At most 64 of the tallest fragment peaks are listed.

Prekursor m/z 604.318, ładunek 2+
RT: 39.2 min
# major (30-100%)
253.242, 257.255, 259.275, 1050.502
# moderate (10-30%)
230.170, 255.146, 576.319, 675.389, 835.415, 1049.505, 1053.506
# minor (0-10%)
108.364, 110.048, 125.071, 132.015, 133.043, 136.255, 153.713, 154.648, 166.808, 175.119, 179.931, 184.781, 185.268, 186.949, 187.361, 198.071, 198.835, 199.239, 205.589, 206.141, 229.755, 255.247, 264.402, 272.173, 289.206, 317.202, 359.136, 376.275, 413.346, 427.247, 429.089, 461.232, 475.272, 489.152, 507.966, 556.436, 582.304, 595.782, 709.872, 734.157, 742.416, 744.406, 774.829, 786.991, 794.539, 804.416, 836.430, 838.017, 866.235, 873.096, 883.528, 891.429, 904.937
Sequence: [+229.1629]-SSATVC[+57.0215]TPR (confident, 99%)
Mods: a TMT 6/10/11-plex tag on the N-terminus and carbamidomethylation on C6
Calculated monoisotopic mass: 1206.6230 Da
Explained intensity: 22%
Bond coverage: 7 of 8
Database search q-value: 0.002
Source protein: Uncharacterized protein (MGAL_10B030747, A0A8B6FSI9)
Residues: 59-67
Measured neutral mass: 1206.621 Da
Assigned peaks: 230.170 = cleaved tag, 576.319 = b4, 255.146 = y2-NH3, 675.389 = b5, 835.415 = b6, 133.043 = C(cam) immonium, 272.173 = y2, 317.202 = b1, 175.119 = y1, 891.429 = y8, 475.272 = b3, 289.206 = a1

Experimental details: The origin of the sample is Mytilus galloprovincialis. Experimental condition: run type: fraction series; material: gills; mixed conditions: control, solvent control (acetone) and TDCPP 10 µg/L at 7 and 28 days; extract: high pH reversed-phase peptide fraction; fraction: fraction 4. The protein sample was treated with trypsin for digestion. Tandem mass spectra were obtained on LTQ Orbitrap Elite.